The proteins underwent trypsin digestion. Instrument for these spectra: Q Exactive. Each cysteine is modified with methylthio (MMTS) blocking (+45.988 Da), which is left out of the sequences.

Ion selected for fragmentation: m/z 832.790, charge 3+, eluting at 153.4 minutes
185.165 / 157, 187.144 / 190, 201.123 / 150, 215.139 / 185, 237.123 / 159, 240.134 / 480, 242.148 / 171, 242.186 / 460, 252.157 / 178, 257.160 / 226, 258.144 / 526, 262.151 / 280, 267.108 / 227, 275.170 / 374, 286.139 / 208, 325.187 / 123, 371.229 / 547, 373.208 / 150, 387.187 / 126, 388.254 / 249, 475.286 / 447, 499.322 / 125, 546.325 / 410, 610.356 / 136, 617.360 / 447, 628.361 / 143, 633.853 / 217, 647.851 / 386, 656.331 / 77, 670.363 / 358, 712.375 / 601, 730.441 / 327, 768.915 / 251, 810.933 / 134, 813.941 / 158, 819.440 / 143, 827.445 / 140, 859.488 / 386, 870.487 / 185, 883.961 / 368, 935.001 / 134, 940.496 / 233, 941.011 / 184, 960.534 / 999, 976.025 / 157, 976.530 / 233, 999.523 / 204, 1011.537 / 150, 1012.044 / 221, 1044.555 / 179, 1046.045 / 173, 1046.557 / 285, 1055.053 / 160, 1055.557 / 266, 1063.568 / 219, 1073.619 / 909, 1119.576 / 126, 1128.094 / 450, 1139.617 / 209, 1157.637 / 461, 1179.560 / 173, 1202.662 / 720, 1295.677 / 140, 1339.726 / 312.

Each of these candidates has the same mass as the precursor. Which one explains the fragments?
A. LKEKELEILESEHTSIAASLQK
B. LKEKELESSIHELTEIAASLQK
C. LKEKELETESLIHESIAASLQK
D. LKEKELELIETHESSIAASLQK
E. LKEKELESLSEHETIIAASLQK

Candidate B.

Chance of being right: 99%
Interpreted peaks: 960.534 is y(9), 1073.619 is y(10), 1202.662 is y(11), 712.375 is b(12)²⁺, 371.229 is b(3), 258.144 is y(2)-NH3, 1157.637 is b(10), 242.186 is b(2), 1128.094 is y(20)²⁺, 475.286 is y(4), 617.360 is y(6), 546.325 is y(5), 647.851 is b(11)²⁺, 859.488 is y(8), 275.170 is y(2), 883.961 is b(15)²⁺, 670.363 is y(12)²⁺, 730.441 is y(7), 1339.726 is y(12), 1055.557 is b(19)²⁺ 13C, 768.915 is b(13)²⁺, 388.254 is y(3), 940.496 is b(16)²⁺, 976.530 is b(17)²⁺ 13C, 267.108 is internal-HE, 257.160 is y(2)-H2O, 1012.044 is b(18)²⁺ 13C, 1063.568 is y(19)²⁺, 1139.617 is b(10)-H2O, 999.523 is y(18)²⁺, 187.144 is internal-LT-CO, 870.487 is b(7), 215.139 is internal-LT, 1044.555 is b(9), 1046.045 is b(19)-H2O²⁺, 242.148 is internal-LQ, 1055.053 is b(19)²⁺, 813.941 is y(15)²⁺, 976.025 is b(17)²⁺, 1011.537 is b(18)²⁺, 201.123 is internal-SI, 628.361 is b(5), 819.440 is b(14)²⁺, 610.356 is b(5)-H2O, 935.001 is y(17)²⁺, 810.933 is b(14)-NH3²⁺, 387.187 is internal-EKE, 1119.576 is y(20)-NH3²⁺, 499.322 is b(4)